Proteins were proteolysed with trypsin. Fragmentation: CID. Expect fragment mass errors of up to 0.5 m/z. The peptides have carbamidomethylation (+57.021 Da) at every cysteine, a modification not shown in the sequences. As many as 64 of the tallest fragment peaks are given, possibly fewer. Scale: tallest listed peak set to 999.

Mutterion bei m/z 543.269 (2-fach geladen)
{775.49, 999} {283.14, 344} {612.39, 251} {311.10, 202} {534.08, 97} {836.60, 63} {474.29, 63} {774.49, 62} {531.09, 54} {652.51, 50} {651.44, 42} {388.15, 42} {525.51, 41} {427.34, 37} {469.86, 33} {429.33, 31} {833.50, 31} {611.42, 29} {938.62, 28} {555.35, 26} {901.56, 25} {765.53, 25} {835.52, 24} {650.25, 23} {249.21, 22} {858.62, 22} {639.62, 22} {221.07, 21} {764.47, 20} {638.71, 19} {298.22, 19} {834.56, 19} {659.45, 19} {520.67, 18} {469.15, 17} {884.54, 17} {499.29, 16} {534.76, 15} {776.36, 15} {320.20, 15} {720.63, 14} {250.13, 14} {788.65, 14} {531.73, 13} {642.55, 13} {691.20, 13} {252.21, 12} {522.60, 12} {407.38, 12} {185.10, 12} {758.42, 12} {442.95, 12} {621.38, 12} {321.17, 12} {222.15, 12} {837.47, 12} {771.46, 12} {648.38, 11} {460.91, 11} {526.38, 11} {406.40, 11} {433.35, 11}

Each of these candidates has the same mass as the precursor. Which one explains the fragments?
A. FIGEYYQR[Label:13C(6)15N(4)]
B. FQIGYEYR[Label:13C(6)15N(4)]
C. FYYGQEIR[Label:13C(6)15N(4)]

The answer is C.

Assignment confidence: 99%
Matched peaks: 283.14 [a2], 311.10 [b2], 427.34 [y3], 469.86 [y7²⁺], 474.29 [b3], 534.08 [precursor-H2O²⁺], 555.35 [y4], 612.39 [y5], 775.49 [y6], 776.36 [y6+i], 901.56 [b7], 938.62 [y7]